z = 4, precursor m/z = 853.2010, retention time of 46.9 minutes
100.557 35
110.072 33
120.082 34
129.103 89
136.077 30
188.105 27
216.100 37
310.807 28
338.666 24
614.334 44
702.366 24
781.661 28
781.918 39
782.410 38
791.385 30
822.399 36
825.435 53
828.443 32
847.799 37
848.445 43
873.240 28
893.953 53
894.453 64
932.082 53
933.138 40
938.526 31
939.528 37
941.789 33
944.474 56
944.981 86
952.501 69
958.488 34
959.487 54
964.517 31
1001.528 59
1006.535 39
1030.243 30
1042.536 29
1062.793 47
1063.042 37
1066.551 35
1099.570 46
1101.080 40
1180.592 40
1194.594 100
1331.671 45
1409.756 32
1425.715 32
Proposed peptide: SYLHIPNIISAAELTGVDAIHPGYGFLAENAR, 0.90
Formula: C155H237N41O46; Theoretical neutral mass: 3408.7466 Da; Matched intensity: 37%; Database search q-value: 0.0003; Protein: Biotin carboxylase (DEACI_2501, A0A8S0WZR5); Residues: 59-90; Protein's organism: Acididesulfobacillus acetoxydans; Stretches of unproven order: S1-I5, P6-N7, I9-A11, A12-E13, G16-I20, P22-R32
Fragment assignments:
* 110.07 = imm(H)
* 120.08 = imm(F)
* 136.08 = imm(Y)
* 614.33 = b5
* 825.44 = b7
* 893.95 = y17²⁺
* 894.45 = y17²⁺ M+1
* 938.53 = b8
* 944.47 = y18²⁺
* 944.98 = y18²⁺ M+1
* 1099.57 = b21-H2O²⁺
* 1101.08 = y21²⁺
* 1194.59 = y11
* 1331.67 = y12
* 1409.76 = b13

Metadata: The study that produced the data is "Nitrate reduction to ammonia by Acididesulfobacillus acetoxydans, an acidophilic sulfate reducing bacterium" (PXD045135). Biological source: Acididesulfobacillus acetoxydans. The sample: strain: DSM 29876; material: cells; medium: anoxic basal medium with glycerol and yeast extract; time: mid-exponential phase; treatment: sulfate as electron acceptor (20 mM sulfate). Digestion was done with trypsin. Spectra from Orbitrap Exploris 480, fragmentation method HCD.